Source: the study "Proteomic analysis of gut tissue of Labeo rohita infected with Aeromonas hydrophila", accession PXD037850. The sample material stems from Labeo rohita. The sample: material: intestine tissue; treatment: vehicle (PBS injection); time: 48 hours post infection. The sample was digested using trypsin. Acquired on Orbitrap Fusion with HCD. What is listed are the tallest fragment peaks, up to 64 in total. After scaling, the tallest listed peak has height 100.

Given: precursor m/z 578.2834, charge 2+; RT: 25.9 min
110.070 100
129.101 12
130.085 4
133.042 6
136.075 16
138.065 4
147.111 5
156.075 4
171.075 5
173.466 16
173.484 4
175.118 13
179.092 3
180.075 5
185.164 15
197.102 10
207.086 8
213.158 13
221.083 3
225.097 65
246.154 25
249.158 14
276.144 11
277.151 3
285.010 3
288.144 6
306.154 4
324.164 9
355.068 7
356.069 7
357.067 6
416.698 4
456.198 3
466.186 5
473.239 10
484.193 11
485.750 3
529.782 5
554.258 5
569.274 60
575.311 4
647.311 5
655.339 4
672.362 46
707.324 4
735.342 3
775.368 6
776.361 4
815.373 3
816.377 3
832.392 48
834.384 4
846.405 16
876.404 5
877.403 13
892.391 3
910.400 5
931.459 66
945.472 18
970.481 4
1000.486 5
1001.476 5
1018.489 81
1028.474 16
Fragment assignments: 175.118 (y1+); 246.154 (y2+); 575.311 (y5+); 672.362 (y6+); 832.392 (y7+); 416.698 (y7++); 931.459 (y8+); 1018.489 (y9+); 225.097 (b2+); 324.164 (b3+); 484.193 (b4+); 910.400 (b8+); 655.339 (y6-NH3+); 815.373 (y7-NH3+); 1000.486 (y9-H2O+); 207.086 (b2-H2O+); 306.154 (b3-H2O+); 466.186 (b4-H2O+); 892.391 (b8-H2O+); 197.102 (a2+); 456.198 (a4+); 569.274 (precursor-H2O++); 110.070 (Imm-H); 133.042 (Imm-C(cam))
Best candidate: HSVC[Carbamidomethyl]PLSEAR
Certainty: 99%
Modified residues: carbamidomethylation on C4
Chemical formula: C47H78N16O16S
Error: +1.7 ppm
Explained intensity: 67%
Bonds covered: 7 of 9
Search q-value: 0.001
Species: Labeo rohita
Measured neutral mass: 1154.552 Da